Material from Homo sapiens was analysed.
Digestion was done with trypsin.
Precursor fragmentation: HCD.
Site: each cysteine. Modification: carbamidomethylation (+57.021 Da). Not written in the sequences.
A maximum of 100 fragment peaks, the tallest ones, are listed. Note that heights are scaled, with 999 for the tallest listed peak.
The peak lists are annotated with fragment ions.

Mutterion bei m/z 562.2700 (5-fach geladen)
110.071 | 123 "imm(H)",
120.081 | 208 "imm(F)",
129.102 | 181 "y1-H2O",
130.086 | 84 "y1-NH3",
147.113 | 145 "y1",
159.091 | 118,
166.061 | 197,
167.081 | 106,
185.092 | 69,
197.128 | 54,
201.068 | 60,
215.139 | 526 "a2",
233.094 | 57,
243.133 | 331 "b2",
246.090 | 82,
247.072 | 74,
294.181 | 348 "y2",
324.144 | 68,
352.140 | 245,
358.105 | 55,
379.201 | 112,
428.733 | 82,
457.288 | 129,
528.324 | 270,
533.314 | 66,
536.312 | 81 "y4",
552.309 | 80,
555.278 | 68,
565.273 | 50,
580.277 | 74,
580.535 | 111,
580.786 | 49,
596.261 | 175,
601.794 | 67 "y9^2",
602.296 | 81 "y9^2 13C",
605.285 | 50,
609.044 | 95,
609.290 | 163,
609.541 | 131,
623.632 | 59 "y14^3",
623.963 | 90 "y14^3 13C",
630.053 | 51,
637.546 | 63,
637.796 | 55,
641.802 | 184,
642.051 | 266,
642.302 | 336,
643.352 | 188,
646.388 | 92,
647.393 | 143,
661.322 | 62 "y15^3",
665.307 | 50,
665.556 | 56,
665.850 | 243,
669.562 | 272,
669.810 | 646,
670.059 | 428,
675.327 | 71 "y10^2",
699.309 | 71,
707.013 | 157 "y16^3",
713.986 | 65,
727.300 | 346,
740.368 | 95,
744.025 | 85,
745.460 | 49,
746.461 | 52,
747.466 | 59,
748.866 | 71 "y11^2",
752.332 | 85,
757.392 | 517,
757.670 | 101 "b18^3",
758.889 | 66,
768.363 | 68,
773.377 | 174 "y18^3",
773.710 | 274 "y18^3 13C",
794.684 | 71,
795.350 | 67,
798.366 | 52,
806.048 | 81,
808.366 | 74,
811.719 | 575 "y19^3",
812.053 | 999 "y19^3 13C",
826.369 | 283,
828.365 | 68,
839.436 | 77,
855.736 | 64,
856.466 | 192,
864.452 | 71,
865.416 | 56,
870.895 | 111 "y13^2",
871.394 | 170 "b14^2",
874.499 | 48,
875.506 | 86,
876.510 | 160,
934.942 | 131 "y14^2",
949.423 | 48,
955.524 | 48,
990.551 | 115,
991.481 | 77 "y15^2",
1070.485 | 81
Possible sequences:
#1 LEMDAQHIKDEFFHEREDLEFK selected as M+1 (probable)
Modified residues: none
Formula: C125H184N32O40S
Bonds covered: 14 of 21
From protein: GRIP and coiled-coil domain-containing protein 2 (GCC2, Q8IWJ2)
Position in protein: 365-386
Protein's organism: Homo sapiens
Measured neutral mass: 2806.314 Da (M+1 peak)